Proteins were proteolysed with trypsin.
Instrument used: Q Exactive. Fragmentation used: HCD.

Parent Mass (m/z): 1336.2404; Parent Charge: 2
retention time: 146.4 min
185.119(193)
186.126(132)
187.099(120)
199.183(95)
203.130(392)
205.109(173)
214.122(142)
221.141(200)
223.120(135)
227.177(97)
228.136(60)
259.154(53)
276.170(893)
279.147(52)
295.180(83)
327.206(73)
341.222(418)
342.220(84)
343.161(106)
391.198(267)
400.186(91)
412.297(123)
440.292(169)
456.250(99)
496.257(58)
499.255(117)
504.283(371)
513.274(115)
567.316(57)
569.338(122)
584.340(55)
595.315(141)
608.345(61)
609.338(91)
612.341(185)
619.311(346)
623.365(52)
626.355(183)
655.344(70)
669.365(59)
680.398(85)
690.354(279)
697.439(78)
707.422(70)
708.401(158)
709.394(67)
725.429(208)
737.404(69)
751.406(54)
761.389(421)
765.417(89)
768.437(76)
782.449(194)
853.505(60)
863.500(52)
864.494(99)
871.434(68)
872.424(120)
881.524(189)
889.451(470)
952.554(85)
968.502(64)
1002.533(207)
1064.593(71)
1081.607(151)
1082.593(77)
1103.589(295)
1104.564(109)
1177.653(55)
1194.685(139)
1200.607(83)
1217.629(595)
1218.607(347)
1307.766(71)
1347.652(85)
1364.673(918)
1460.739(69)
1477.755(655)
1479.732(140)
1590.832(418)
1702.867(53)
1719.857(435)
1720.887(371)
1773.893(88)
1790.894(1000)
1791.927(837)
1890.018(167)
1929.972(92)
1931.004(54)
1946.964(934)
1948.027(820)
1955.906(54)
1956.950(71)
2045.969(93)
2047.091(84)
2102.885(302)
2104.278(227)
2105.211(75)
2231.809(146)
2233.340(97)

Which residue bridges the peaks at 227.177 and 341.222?
A residue mass of 114.043, that of asparagine (N), matches the observed gap of 114.045.

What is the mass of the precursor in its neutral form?
Using (m/z − 1.00728) × 2, the mass is 2670.466 Da.

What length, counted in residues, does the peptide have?
It contains 25 residues.

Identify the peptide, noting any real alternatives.
LINVEGVGVAELLFNTIQAADIDTR (confidence 99%)

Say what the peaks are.
internal NV-CO = 186.126, a_2 = 199.183, internal NV = 214.122, b_2 = 227.177, internal IN = 228.136, y_2 = 276.170, internal INV = 327.206, b_3 = 341.222, y_3 = 391.198, internal NVEG = 400.186, a_4 = 412.297, b_4 = 440.292, internal INVE = 456.250, y_4 = 504.283, b_5 = 569.338, b_6-H2O = 608.345, b_6-NH3 = 609.338, y_5 = 619.311, b_6 = 626.355, y_6 = 690.354, b_7-H2O = 707.422, b_7-NH3 = 708.401, b_7 = 725.429, y_7 = 761.389, b_8-NH3 = 765.417, b_8 = 782.449, b_9-H2O = 863.500, b_9-NH3 = 864.494, y_8-H2O = 871.434, y_8-NH3 = 872.424, b_9 = 881.524, y_8 = 889.451, b_10 = 952.554, y_9 = 1002.533, b_11-NH3 = 1064.593, b_11 = 1081.607, y_10 = 1103.589, b_12-NH3 = 1177.653, b_12 = 1194.685, y_11-NH3 = 1200.607, y_11 = 1217.629, b_13 = 1307.766, y_12-NH3 = 1347.652, y_12 = 1364.673, y_13-NH3 = 1460.739, y_13 = 1477.755, y_14 = 1590.832, y_15-NH3 = 1702.867, y_16-NH3 = 1773.893, y_17 = 1890.018, y_18-NH3 = 1929.972

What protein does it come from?
Actin-related protein 2 (ACTR2, P61160), residues 270 to 294.